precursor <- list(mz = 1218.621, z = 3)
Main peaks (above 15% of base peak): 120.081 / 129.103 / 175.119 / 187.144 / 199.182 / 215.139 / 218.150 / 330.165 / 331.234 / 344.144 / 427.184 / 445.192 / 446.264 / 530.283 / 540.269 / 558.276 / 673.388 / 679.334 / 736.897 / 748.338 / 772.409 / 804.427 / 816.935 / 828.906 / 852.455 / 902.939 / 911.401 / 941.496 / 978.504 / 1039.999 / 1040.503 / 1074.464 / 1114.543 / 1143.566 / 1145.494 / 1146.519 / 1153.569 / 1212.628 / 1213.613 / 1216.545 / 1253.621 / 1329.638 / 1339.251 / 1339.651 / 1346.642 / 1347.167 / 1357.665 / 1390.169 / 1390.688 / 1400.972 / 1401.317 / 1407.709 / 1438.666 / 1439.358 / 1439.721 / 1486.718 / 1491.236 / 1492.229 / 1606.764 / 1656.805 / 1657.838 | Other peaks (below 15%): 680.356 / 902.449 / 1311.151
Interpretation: IIAETGAGQHGVALATAAAFFGLEC(pam)EIHMGAVDIAK
Confidence: uncertain, 40%
Not ruled out: another sequence or form - uncertain, 60%
Marked peaks: 120.081 = imm(F), 129.103 = y1-H2O, 199.182 = a2, 218.150 = y2, 331.234 = y3, 446.264 = y4, 673.388 = y7, 679.334 = y12++, 736.897 = b16-H2O++, 772.409 = b17-H2O++, 804.427 = y8, 816.935 = b18++, 828.906 = y15++, 852.455 = b19++, 902.449 = y16++, 941.496 = y9, 978.504 = b10, 1212.628 = precursor-H2O+++, 1339.651 = y12-H2O, 1357.665 = y12, 1486.718 = y13, 1491.236 = b29++, 1656.805 = y15

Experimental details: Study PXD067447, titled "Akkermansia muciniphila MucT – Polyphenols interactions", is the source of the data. The sample comes from Akkermansia muciniphila ATCC BAA-835. For digestion, trypsin was used. Spectra from Orbitrap Exploris 480, fragmentation method HCD.